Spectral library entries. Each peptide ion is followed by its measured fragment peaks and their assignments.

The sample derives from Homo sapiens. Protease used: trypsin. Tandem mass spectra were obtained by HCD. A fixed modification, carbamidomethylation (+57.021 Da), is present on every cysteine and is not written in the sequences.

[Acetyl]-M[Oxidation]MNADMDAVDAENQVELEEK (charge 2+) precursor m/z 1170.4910
137.929 ... 0.022
138.207 ... 0.027
139.748 ... 0.023
147.113 ... 0.062 y(1)+
170.126 ... 0.030
186.087 ... 0.035 NA internal
190.053 ... 0.745 b(1)+
218.096 ... 0.073 MN-CO internal
246.091 ... 0.282 MN internal
252.622 ... 0.047
258.145 ... 0.095 y(2)-H2O+
276.155 ... 0.211 y(2)+
294.025 ... 0.037
317.128 ... 0.155 MNA internal
321.095 ... 0.085 b(2)+
322.559 ... 0.046
342.178 ... 0.039 NQV internal
343.145 ... 0.051
387.188 ... 0.268 y(3)-H2O+
405.198 ... 0.167 y(3)+
415.128 ... 0.267
416.140 ... 0.039
432.155 ... 0.728 MNAD internal
433.152 ... 0.191
435.137 ... 0.384 b(3)+
442.174 ... 0.055 b(4)-CH4SO+
471.227 ... 0.039
487.190 ... 0.057
506.174 ... 0.989 b(4)+
518.282 ... 0.313 y(4)+
546.168 ... 0.055
563.193 ... 0.048
603.190 ... 0.047 b(5)-H2O+
604.177 ... 0.091 b(5)-NH3+
618.220 ... 0.069
621.201 ... 0.582 b(5)+
629.311 ... 0.069 y(5)-H2O+
647.324 ... 0.462 y(5)+
661.195 ... 0.081
678.228 ... 0.207
703.224 ... 0.050
746.398 ... 0.353 y(6)+
749.262 ... 0.070
752.247 ... 0.164 b(6)+
867.277 ... 0.220 b(7)+
878.215 ... 0.049
921.274 ... 0.056 b(8)-NH3+
938.304 ... 0.242 b(8)+
988.489 ... 0.360 y(8)+
1003.492 ... 0.083
1037.363 ... 0.060 b(9)+
1117.538 ... 0.234 y(9)+
1188.585 ... 0.488 y(10)+
1189.564 ... 0.072
1286.612 ... 0.059
1303.608 ... 1.000 y(11)+
1402.667 ... 0.327 y(12)+
1473.695 ... 0.405 y(13)+
1474.733 ... 0.167
1588.743 ... 0.293 y(14)+
1719.753 ... 0.087 y(15)+
1720.764 ... 0.137 y(15)+ M+1
1834.815 ... 0.234 y(16)+
2073.672 ... 0.061
2258.561 ... 0.071
Match confidence: 0.95

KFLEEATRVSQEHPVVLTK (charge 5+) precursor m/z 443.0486
101.108 ... 0.050 a(1)+
102.055 ... 0.664 immonium E
110.071 ... 0.766 immonium H
120.081 ... 0.150 immonium F
129.102 ... 1.000 y(1)-H2O+
130.050 ... 0.155
130.086 ... 0.305 y(1)-NH3+
147.113 ... 0.313 y(1)+
169.133 ... 0.237
195.113 ... 0.056
197.128 ... 0.229
197.165 ... 0.166
212.139 ... 0.051
213.123 ... 0.069
215.138 ... 0.046
221.103 ... 0.047
230.150 ... 0.072 y(2)-H2O+
231.150 ... 0.106
233.165 ... 0.050
241.082 ... 0.100
241.130 ... 0.035
248.159 ... 0.235 y(2)+
258.160 ... 0.106 b(2)-H2O+
259.142 ... 0.057 b(2)-NH3+
261.160 ... 0.043
267.106 ... 0.040
276.170 ... 0.181 b(2)+
296.197 ... 0.201 PVV internal
328.720 ... 0.171 y(6)++
354.217 ... 0.040
361.246 ... 0.138 y(3)+
371.244 ... 0.173 b(3)-H2O+
372.231 ... 0.058 b(3)-NH3+
389.254 ... 0.342 b(3)+
397.249 ... 0.060 y(7)++
405.714 ... 0.045
409.281 ... 0.063 PVVL internal
419.712 ... 0.077
440.225 ... 0.053
441.232 ... 0.103
455.227 ... 0.125
460.313 ... 0.108 y(4)+
482.273 ... 0.037
492.317 ... 0.034
496.748 ... 0.041
498.619 ... 0.198 y(13)+++
498.953 ... 0.216 y(13)+++ M+1
501.284 ... 0.036
503.768 ... 0.076
505.754 ... 0.043
510.331 ... 0.039 PVVLT internal
510.746 ... 0.051
516.298 ... 0.044
516.627 ... 0.060
517.292 ... 0.039 y(9)-NH3++
517.774 ... 0.067
518.296 ... 0.174 b(4)+
519.751 ... 0.068
522.298 ... 0.328 y(14)+++
522.632 ... 0.361 y(14)+++ M+1
539.294 ... 0.102
552.264 ... 0.034
553.293 ... 0.144
553.640 ... 0.034
559.304 ... 0.092
559.382 ... 0.042 y(5)+
559.643 ... 0.130
565.312 ... 0.136 y(15)+++
565.646 ... 0.158 y(15)+++ M+1
566.249 ... 0.037
567.314 ... 0.047
569.320 ... 0.046 y(10)++
594.808 ... 0.036
596.320 ... 0.081
596.654 ... 0.121
602.322 ... 0.050
602.662 ... 0.062
602.825 ... 0.122
602.988 ... 0.051
603.820 ... 0.060
608.806 ... 0.044
617.813 ... 0.060
643.351 ... 0.045
647.338 ... 0.060 b(5)+
650.327 ... 0.038
656.433 ... 0.354 y(6)+
659.351 ... 0.047
659.864 ... 0.036
667.346 ... 0.073
701.361 ... 0.092
702.356 ... 0.033
714.357 ... 0.039
744.401 ... 0.051
772.395 ... 0.169
838.418 ... 0.056
883.429 ... 0.054
901.436 ... 0.089
909.456 ... 0.077
994.456 ... 0.056
1038.496 ... 0.041
Match confidence: 0.99

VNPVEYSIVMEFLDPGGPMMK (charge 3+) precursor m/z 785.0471
101.071 ... 0.076
102.056 ... 0.081 immonium E
104.053 ... 0.156 immonium M
110.071 ... 0.077
120.081 ... 0.455 immonium F
129.102 ... 0.186 y(1)-H2O+
130.065 ... 0.033
130.086 ... 0.096 y(1)-NH3+
136.075 ... 0.164 immonium Y
147.113 ... 0.135 y(1)+
157.097 ... 0.026
157.133 ... 0.024
159.091 ... 0.103
169.097 ... 0.036
169.133 ... 0.095 PV-CO internal
171.113 ... 0.030
175.119 ... 0.036
183.112 ... 0.031 SI-H2O internal
185.164 ... 0.035 IV-CO internal
197.092 ... 0.041 b(2)-NH3+
197.128 ... 0.085 PV internal
199.145 ... 0.026
200.139 ... 0.035
201.124 ... 0.084 SI internal
212.103 ... 0.031 NP internal
213.160 ... 0.047 IV internal
214.118 ... 0.155 b(2)+
215.139 ... 0.033
228.133 ... 0.076
229.118 ... 0.033 VE internal
233.095 ... 0.041 ME-CO internal
233.164 ... 0.034 FL-CO internal
244.165 ... 0.109
249.122 ... 0.030
261.065 ... 0.030
261.090 ... 0.134 ME internal
261.159 ... 0.031 FL internal
278.152 ... 0.033 y(2)+
286.864 ... 0.024
311.170 ... 0.026 b(3)+
326.169 ... 0.160 PVE internal
342.198 ... 0.024
359.174 ... 0.121 y(7)++
360.157 ... 0.041 VME internal
364.196 ... 0.036
376.186 ... 0.029 FLD internal
397.247 ... 0.025
408.157 ... 0.027 MEF internal
410.242 ... 0.025 b(4)+
440.202 ... 0.043
489.231 ... 0.091 PVEY internal
495.235 ... 0.101
506.245 ... 0.093 y(4)+
539.268 ... 0.025
563.266 ... 0.044 y(5)+
571.232 ... 0.083 PGGPMM internal
572.285 ... 0.032
576.262 ... 0.031 PVEYS internal
604.284 ... 0.027
620.290 ... 0.085 y(6)+
642.500 ... 0.024
671.336 ... 0.046
679.360 ... 0.026
685.326 ... 0.037 b(6)-NH3+
687.309 ... 0.039
689.342 ... 0.048
702.352 ... 0.039 b(6)+
706.344 ... 0.027
717.341 ... 1.000 y(7)+
719.336 ... 0.144
721.387 ... 0.039
722.374 ... 0.026
744.391 ... 0.026
770.398 ... 0.026
771.366 ... 0.032 b(7)-H2O+
780.413 ... 0.032
788.417 ... 0.037
789.389 ... 0.049 b(7)+
832.370 ... 0.183 y(8)+
837.416 ... 0.037
867.336 ... 0.027
876.458 ... 0.147
884.445 ... 0.085 b(8)-H2O+
902.451 ... 0.110 b(8)+
908.466 ... 0.034
922.476 ... 0.027
945.443 ... 0.098 y(9)+
953.592 ... 0.026
957.440 ... 0.026
975.536 ... 0.079
1001.515 ... 0.043 b(9)+
1008.514 ... 0.030
1048.497 ... 0.034
1092.507 ... 0.034 y(10)+
1154.529 ... 0.028
1166.476 ... 0.036
1222.573 ... 0.027
1229.581 ... 0.028
1352.566 ... 0.033
1396.816 ... 0.029
Match confidence: 0.99

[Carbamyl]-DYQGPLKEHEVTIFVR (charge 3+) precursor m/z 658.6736
136.075 ... 1.000 immonium Y
147.113 ... 0.027
155.081 ... 0.123 GP internal
157.133 ... 0.027
158.092 ... 0.027 y(1)-NH3+
159.040 ... 0.034 b(1)+
159.092 ... 0.026
173.128 ... 0.062 VT-CO internal
175.119 ... 0.210 y(1)+
181.097 ... 0.120
183.149 ... 0.033
185.128 ... 0.073
186.087 ... 0.027 QG internal
187.144 ... 0.025 TI-CO internal
189.087 ... 0.070
199.180 ... 0.036
201.124 ... 0.064 VT internal
215.138 ... 0.029 TI internal
219.148 ... 0.022
233.093 ... 0.030
233.164 ... 0.026
240.097 ... 0.032
240.135 ... 0.031
242.186 ... 0.029 LK internal
251.102 ... 0.295
257.159 ... 0.052 y(2)-NH3+
266.113 ... 0.064
267.112 ... 0.095
268.165 ... 0.068 GPL internal
274.187 ... 0.031 y(2)+
275.172 ... 0.079
276.098 ... 0.032
277.082 ... 0.075
279.098 ... 0.059
284.159 ... 0.138
292.129 ... 0.206 YQ internal
302.171 ... 0.028
321.119 ... 0.034
322.102 ... 0.136 b(2)+
339.130 ... 0.031
339.241 ... 0.029 PLK internal
373.208 ... 0.073
390.198 ... 0.092
396.262 ... 0.027 GPLK internal
404.229 ... 0.028 y(3)-NH3+
421.256 ... 0.161 y(3)+
468.279 ... 0.032 PLKE internal
473.719 ... 0.028
493.211 ... 0.034
500.782 ... 0.055 y(8)++
503.282 ... 0.060
507.177 ... 0.025 b(4)+
507.294 ... 0.063
524.244 ... 0.026 KEHE internal
525.304 ... 0.062
534.342 ... 0.135 y(4)+
542.266 ... 0.025
545.970 ... 0.059
606.334 ... 0.026
620.785 ... 0.025 b(10)++
621.284 ... 0.031 b(10)++ M+1
629.349 ... 0.093 y(10)++
629.851 ... 0.099 y(10)++ M+1
634.371 ... 0.028
635.388 ... 0.429 y(5)+
644.340 ... 0.028
663.367 ... 0.022
717.421 ... 0.081 y(6)-NH3+
730.354 ... 0.025
734.454 ... 0.436 y(6)+
734.922 ... 0.133
736.465 ... 0.053
753.925 ... 0.022 y(13)-H2O++
754.422 ... 0.026 y(13)-NH3++
762.930 ... 0.446 y(13)++
773.393 ... 0.029
791.401 ... 0.060
809.433 ... 0.024
817.954 ... 0.079 y(14)-H2O++
818.450 ... 0.164 y(14)-NH3++
818.950 ... 0.243 y(14)-NH3++ M+1
827.459 ... 0.027
832.445 ... 0.156
845.487 ... 0.030 y(7)-H2O+
849.380 ... 0.024
863.498 ... 0.284 y(7)+
902.434 ... 0.030
932.404 ... 0.024
945.516 ... 0.117
946.433 ... 0.072
974.462 ... 0.065 b(8)+
983.540 ... 0.030 y(8)-NH3+
1000.555 ... 0.277 y(8)+
1002.552 ... 0.061
1016.560 ... 0.181
1112.585 ... 0.029 y(9)-NH3+
1129.605 ... 0.238 y(9)+
1131.590 ... 0.031
1257.703 ... 0.052 y(10)+
1258.694 ... 0.057
Match confidence: 0.99

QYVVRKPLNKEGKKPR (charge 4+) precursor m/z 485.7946
101.071 ... 0.053 a(1)+
110.071 ... 0.036
112.087 ... 0.022 immonium R-NH3
115.087 ... 0.030
116.071 ... 0.026
129.102 ... 1.000
136.075 ... 0.043 immonium Y
141.102 ... 0.026
169.097 ... 0.028
169.133 ... 0.046
173.128 ... 0.094
175.119 ... 0.095 y(1)+
186.123 ... 0.036
199.107 ... 0.023
216.134 ... 0.036
226.118 ... 0.026
235.118 ... 0.023
240.134 ... 0.035
246.123 ... 0.038
247.107 ... 0.086
255.144 ... 0.035 y(2)-NH3+
257.161 ... 0.024
258.144 ... 0.030
264.134 ... 0.040 a(2)+
264.150 ... 0.030
272.171 ... 0.168 y(2)+
273.155 ... 0.034
285.203 ... 0.027
286.151 ... 0.031
289.161 ... 0.030
293.194 ... 0.123 y(5)++
322.671 ... 0.130
348.710 ... 0.030 y(6)-H2O++
357.716 ... 0.022 y(6)++
369.187 ... 0.027
384.205 ... 0.029
384.270 ... 0.032 VRK internal
387.206 ... 0.109
389.571 ... 0.044 y(10)+++
389.878 ... 0.103
400.266 ... 0.092 y(3)+
413.013 ... 0.023 y(14)++++
430.234 ... 0.037
440.591 ... 0.027
446.594 ... 0.027
446.927 ... 0.029
451.276 ... 0.023
460.251 ... 0.059
464.731 ... 0.029
469.240 ... 0.023
472.250 ... 0.100 b(4)-H2O+
477.036 ... 0.071
477.284 ... 0.089
478.784 ... 0.034 y(8)++
481.291 ... 0.517 p-H2O++++
481.540 ... 0.917 p-NH3++++
481.789 ... 0.665 p-NH3++++ M+1
483.750 ... 0.036
487.748 ... 0.047
492.758 ... 0.043
508.299 ... 0.025
511.650 ... 0.023
512.253 ... 0.022
516.277 ... 0.025
517.326 ... 0.073 y(13)+++
520.267 ... 0.097
528.277 ... 0.035
529.274 ... 0.042
535.260 ... 0.022
535.326 ... 0.027 y(9)++
544.674 ... 0.024
545.303 ... 0.024
547.283 ... 0.087
550.348 ... 0.141 y(14)+++
551.661 ... 0.027
556.644 ... 0.039
573.298 ... 0.089
575.341 ... 0.031 y(10)-NH3++
580.312 ... 0.025
582.314 ... 0.027
582.646 ... 0.042
583.853 ... 0.078 y(10)++
584.312 ... 0.030
585.383 ... 0.097 y(5)+
585.959 ... 0.024
586.294 ... 0.034
588.347 ... 0.029
604.703 ... 0.045 y(15)+++
626.326 ... 0.023
637.819 ... 0.031
641.390 ... 0.028
641.713 ... 0.043
644.335 ... 0.202
660.877 ... 0.024
710.856 ... 0.037
713.394 ... 0.027
714.427 ... 0.043 y(6)+
737.367 ... 0.056
741.389 ... 0.058
757.437 ... 0.025 b(6)-NH3+
Match confidence: 0.99

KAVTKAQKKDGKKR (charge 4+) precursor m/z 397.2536
101.071 ... 0.030 immonium Q
101.108 ... 0.016 a(1)+
102.055 ... 0.012
110.071 ... 0.112
115.087 ... 0.026
129.102 ... 1.000
130.086 ... 0.067
141.102 ... 0.024 b(3)-H2O++
143.081 ... 0.010
143.118 ... 0.149
147.112 ... 0.096
155.117 ... 0.048
159.076 ... 0.015
169.097 ... 0.031
171.113 ... 0.069
175.118 ... 0.134 y(1)+
176.092 ... 0.010
183.112 ... 0.024 b(2)-NH3+
186.123 ... 0.024
200.139 ... 0.011 b(2)+
212.139 ... 0.038
216.134 ... 0.011
226.154 ... 0.026
230.149 ... 0.054
239.150 ... 0.010
240.133 ... 0.015
244.165 ... 0.013
244.668 ... 0.173 y(4)++
244.680 ... 0.011
248.160 ... 0.014
251.150 ... 0.010
256.663 ... 0.014
257.196 ... 0.015
263.146 ... 0.029
272.147 ... 0.013
272.171 ... 0.013
302.181 ... 0.013 y(5)++
303.213 ... 0.064 y(2)+
308.690 ... 0.013
313.683 ... 0.016
315.202 ... 0.010
322.689 ... 0.014
343.206 ... 0.010
346.207 ... 0.030
366.227 ... 0.010 y(6)++
378.867 ... 0.013
385.881 ... 0.011
392.994 ... 0.011 p-NH3++++
393.244 ... 0.040
417.248 ... 0.013
424.260 ... 0.013
428.275 ... 0.015 b(8)++
429.934 ... 0.028 y(11)+++
432.282 ... 0.010
450.271 ... 0.010
457.589 ... 0.011
462.265 ... 0.024
462.955 ... 0.016 y(12)+++
463.289 ... 0.049
471.296 ... 0.097 b(13)+++
480.623 ... 0.011
483.289 ... 0.010
485.299 ... 0.013 y(8)-H2O++
485.959 ... 0.032
486.633 ... 0.069 y(13)+++
488.329 ... 0.052 y(4)+
497.809 ... 0.010
503.814 ... 0.012
506.815 ... 0.044
529.289 ... 0.028
529.824 ... 0.069 y(9)++
549.836 ... 0.011 b(10)++
573.335 ... 0.012
577.815 ... 0.055
593.869 ... 0.053 y(10)++
603.355 ... 0.038 y(5)+
644.395 ... 0.072 y(11)++
731.451 ... 0.014 y(6)+
Match confidence: 0.99